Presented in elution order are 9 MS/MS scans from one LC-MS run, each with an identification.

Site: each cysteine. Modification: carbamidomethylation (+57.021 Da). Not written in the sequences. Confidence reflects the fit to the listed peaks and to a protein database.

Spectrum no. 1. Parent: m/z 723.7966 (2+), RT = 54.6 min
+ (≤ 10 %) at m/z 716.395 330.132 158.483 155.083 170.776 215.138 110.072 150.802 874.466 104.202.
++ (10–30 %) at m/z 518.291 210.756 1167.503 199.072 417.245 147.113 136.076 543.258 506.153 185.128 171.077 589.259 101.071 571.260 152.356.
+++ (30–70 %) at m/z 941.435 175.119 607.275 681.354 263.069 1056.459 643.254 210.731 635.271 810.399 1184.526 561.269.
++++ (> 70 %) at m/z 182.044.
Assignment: DM[Oxidation]QDM[Oxidation]EFTIER
Conf.: high
Runners-up: none close
Elemental formula: C58H91N15O24S2
Matched peaks: [(941.435, "y7"), (175.119, "y1"), (263.069, "b2"), (1056.459, "y8"), (1184.526, "y9"), (518.291, "y4"), (1167.503, "y9-NH3"), (199.072, "b2-CH4SO"), (417.245, "y3"), (506.153, "b4"), (101.071, "immonium Q")]

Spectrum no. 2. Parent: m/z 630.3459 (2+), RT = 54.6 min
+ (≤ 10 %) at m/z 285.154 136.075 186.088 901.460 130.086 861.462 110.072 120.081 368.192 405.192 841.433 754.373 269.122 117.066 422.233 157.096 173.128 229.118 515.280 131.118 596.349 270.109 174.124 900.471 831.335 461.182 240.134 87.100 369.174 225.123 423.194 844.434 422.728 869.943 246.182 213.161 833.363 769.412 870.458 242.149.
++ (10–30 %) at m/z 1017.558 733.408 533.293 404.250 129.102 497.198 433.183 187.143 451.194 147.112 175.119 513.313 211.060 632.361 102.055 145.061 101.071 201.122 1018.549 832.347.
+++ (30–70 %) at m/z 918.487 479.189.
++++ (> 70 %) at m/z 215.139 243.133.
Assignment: LEVGQTVEGTVK
Conf.: high
Runners-up: none close
Elemental formula: C54H94N14O20
Matched peaks: [(215.139, "a2"), (243.133, "b2"), (918.487, "y9"), (1017.558, "y10"), (733.408, "y7"), (533.293, "y5"), (404.250, "y4"), (129.102, "y1-H2O"), (147.112, "y1"), (632.361, "y6"), (102.055, "immonium E"), (101.071, "immonium Q"), (201.122, "TV internal"), (285.154, "VGQ internal"), (186.088, "GQ internal"), (901.460, "y9-NH3"), (130.086, "y1-NH3"), (861.462, "y8"), (422.233, "y8-H2O²⁺"), (157.096, "VG internal"), (173.128, "TV-CO internal"), (229.118, "EV internal"), (515.280, "y5-H2O"), (900.471, "y9-H2O"), (225.123, "b2-H2O"), (844.434, "y8-NH3"), (422.728, "y8-NH3²⁺"), (246.182, "y2")]

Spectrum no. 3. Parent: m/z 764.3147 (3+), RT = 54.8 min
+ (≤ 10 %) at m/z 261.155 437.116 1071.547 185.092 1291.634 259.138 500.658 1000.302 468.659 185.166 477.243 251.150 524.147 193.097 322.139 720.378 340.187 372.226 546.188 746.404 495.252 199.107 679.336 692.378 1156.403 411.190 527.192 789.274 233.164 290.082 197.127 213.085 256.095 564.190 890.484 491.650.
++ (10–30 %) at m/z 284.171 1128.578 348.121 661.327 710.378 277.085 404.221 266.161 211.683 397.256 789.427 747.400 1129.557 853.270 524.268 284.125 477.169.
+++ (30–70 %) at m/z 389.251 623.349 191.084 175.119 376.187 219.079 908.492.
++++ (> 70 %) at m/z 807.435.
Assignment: M[Oxidation]AEESCEM[Oxidation]YGYTPSPELHK
Conf.: high
Runners-up: none close
Elemental formula: C96H143N23O36S3
Matched peaks: [(807.435, "y7"), (623.349, "y5"), (191.084, "a2"), (219.079, "b2"), (908.492, "y8"), (284.171, "y2"), (1128.578, "y10"), (348.121, "b3"), (661.327, "PSPELH internal"), (710.378, "y6"), (277.085, "EM[Oxidation] internal"), (404.221, "y7²⁺"), (266.161, "y2-H2O"), (397.256, "y3"), (789.427, "y7-H2O"), (853.270, "b7"), (524.268, "PSPEL internal"), (284.125, "b3-CH4SO"), (477.169, "b4"), (437.116, "CEM[Oxidation] internal"), (1071.547, "y9"), (185.092, "PS internal"), (1291.634, "y11"), (1000.302, "b8"), (477.243, "PELH internal"), (251.150, "LH internal"), (524.147, "SCEM[Oxidation] internal"), (322.139, "GYT internal"), (340.187, "PEL internal"), (546.188, "b5-H2O"), (199.107, "TP internal"), (692.378, "y6-H2O"), (411.190, "PSPE internal"), (789.274, "b7-CH4SO"), (290.082, "CE internal"), (564.190, "b5"), (890.484, "y8-H2O")]

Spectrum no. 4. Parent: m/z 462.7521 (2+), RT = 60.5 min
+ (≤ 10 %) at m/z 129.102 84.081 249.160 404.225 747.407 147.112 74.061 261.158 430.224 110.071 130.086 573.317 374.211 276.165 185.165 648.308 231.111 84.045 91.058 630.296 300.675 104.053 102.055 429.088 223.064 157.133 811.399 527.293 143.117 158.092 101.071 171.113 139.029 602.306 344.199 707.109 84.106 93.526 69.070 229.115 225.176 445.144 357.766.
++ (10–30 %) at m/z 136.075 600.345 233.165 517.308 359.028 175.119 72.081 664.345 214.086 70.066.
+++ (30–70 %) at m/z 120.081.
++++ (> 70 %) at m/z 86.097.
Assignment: LFM[Oxidation]LQTR
Conf.: high
Runners-up: none close
Elemental formula: C41H69N11O11S
Matched peaks: [(86.097, "immonium L/I"), (120.081, "immonium F"), (600.345, "y5-CH4SO"), (233.165, "a2"), (517.308, "y4"), (175.119, "y1"), (664.345, "y5"), (404.225, "y3"), (74.061, "immonium T"), (261.158, "b2"), (276.165, "y2"), (84.045, "immonium Q-NH3"), (104.053, "immonium M"), (811.399, "y6"), (158.092, "y1-NH3"), (101.071, "immonium Q")]

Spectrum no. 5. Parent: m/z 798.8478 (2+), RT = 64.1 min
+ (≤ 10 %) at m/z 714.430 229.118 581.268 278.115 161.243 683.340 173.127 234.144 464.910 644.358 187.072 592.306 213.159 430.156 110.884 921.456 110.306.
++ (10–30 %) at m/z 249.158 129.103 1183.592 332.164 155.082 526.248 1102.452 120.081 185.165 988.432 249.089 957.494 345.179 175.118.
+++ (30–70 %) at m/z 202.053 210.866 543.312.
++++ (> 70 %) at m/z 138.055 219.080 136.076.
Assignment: AM[Oxidation]IYNGEEFYESK
Conf.: high
Runners-up: none close
Elemental formula: C71H101N15O25S
Matched peaks: [(219.080, "b2"), (136.076, "immonium Y"), (129.103, "y1-H2O"), (332.164, "b3"), (155.082, "b2-CH4SO"), (526.248, "y4"), (1102.452, "y9"), (120.081, "immonium F"), (988.432, "y8"), (345.179, "y3-H2O"), (234.144, "y2"), (430.156, "NGEE internal")]

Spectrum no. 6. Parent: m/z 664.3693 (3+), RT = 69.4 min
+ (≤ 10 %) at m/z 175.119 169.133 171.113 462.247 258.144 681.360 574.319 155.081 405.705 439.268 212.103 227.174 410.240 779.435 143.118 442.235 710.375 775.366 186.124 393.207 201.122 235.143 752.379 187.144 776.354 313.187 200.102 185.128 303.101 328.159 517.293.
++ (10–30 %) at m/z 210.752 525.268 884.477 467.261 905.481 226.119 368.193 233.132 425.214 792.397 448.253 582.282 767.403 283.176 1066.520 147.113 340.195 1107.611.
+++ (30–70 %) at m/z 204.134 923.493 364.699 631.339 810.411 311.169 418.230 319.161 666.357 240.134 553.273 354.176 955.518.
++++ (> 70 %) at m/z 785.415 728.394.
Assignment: EKPQQAQIIAVGPGGVVDGK
Conf.: high
Runners-up: none close
Elemental formula: C87H147N25O28
Matched peaks: [(785.415, "y9"), (728.394, "y8"), (204.134, "y2"), (923.493, "b8"), (364.699, "y8²⁺"), (631.339, "y7"), (810.411, "b7"), (311.169, "VGPG internal"), (418.230, "y4"), (319.161, "y3"), (666.357, "PQQAQI internal"), (240.134, "b2-H2O"), (553.273, "PQQAQ internal"), (354.176, "PQQ internal"), (955.518, "y11"), (525.268, "PGGVVD internal"), (884.477, "y10"), (905.481, "b8-H2O"), (226.119, "PQ internal"), (425.214, "PQQA internal"), (792.397, "b7-H2O"), (767.403, "y9-H2O"), (147.113, "y1"), (1107.611, "b10"), (171.113, "AV internal"), (462.247, "b8²⁺"), (258.144, "b2"), (574.319, "y6"), (155.081, "GP internal"), (405.705, "b7²⁺"), (212.103, "GPG internal"), (227.174, "II internal"), (410.240, "PGGVV internal"), (143.118, "AV-CO internal"), (710.375, "y8-H2O"), (186.124, "y2-H2O"), (393.207, "y9²⁺"), (313.187, "AQI internal"), (200.102, "QA internal"), (185.128, "IA internal"), (328.159, "QQA internal"), (517.293, "y5")]

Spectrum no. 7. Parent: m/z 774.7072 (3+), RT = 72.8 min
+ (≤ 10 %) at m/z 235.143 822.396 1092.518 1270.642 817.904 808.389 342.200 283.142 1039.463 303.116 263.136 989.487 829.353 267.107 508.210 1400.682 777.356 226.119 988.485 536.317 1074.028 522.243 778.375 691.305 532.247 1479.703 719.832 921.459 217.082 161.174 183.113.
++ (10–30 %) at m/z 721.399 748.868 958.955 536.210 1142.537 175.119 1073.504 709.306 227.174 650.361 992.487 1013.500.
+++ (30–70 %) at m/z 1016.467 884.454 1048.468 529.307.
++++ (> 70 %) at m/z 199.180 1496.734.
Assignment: LIDAM[Oxidation]EHPEKEEYANFTIR
Conf.: high
Runners-up: none close
Elemental formula: C102H156N26O34S
Matched peaks: [(199.180, "a2"), (1496.734, "y12"), (1016.467, "y17-CH4SO²⁺"), (884.454, "y7"), (1048.468, "y17²⁺"), (721.399, "y6"), (748.868, "y12²⁺"), (1142.537, "y9"), (175.119, "y1"), (227.174, "b2"), (650.361, "y5"), (1013.500, "y8"), (1270.642, "y10"), (808.389, "y13-H2O²⁺"), (342.200, "b3"), (1039.463, "y17-H2O²⁺"), (267.107, "EH internal"), (536.317, "y4"), (1479.703, "y12-NH3"), (719.832, "b12²⁺")]

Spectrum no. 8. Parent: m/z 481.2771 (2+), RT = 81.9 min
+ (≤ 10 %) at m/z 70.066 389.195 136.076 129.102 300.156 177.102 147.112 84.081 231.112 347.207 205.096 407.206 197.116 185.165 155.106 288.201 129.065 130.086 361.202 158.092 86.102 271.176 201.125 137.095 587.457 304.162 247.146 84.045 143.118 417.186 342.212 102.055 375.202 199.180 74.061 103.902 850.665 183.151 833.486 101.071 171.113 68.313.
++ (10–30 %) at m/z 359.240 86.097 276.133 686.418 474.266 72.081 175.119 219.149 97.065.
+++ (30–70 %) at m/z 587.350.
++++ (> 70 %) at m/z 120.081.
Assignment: QFVVLNNK
Conf.: high
Runners-up: none close
Elemental formula: C44H72N12O12
Matched peaks: [(120.081, "immonium F"), (587.350, "b5"), (86.097, "immonium L/I"), (276.133, "b2"), (686.418, "y6"), (474.266, "b4"), (72.081, "immonium V"), (219.149, "FV-CO internal"), (129.102, "y1-H2O"), (147.112, "y1"), (84.081, "immonium K-NH3"), (347.207, "a3"), (130.086, "y1-NH3"), (247.146, "FV internal"), (84.045, "immonium Q-NH3"), (375.202, "b3"), (833.486, "y7"), (101.071, "a1")]

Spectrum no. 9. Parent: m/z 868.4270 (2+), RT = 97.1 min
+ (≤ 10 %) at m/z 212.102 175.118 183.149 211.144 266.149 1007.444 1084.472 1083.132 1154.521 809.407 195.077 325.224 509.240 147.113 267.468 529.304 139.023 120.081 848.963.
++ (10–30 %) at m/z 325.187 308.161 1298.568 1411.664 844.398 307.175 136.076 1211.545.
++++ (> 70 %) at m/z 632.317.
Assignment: NPILSGFYPDPSICR
Conf.: high
Runners-up: none close
Elemental formula: C78H118N20O23S
Matched peaks: [(632.317, "y5"), (325.187, "b3"), (308.161, "b3-NH3"), (1298.568, "y11"), (1411.664, "y12"), (844.398, "y7"), (307.175, "b3-H2O"), (136.076, "immonium Y"), (1211.545, "y10"), (212.102, "b2"), (175.118, "y1"), (183.149, "PI-CO internal"), (211.144, "PI internal"), (1007.444, "y8"), (1154.521, "y9"), (195.077, "b2-NH3"), (120.081, "immonium F")]

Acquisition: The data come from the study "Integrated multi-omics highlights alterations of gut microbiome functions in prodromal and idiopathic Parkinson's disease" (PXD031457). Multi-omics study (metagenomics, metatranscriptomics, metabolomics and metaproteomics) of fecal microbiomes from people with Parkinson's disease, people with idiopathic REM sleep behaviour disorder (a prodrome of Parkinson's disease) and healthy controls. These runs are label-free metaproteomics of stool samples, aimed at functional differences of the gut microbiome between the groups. Digestion of the proteins employed trypsin. The mass spectrometer used for acquisition was Q Exactive HF.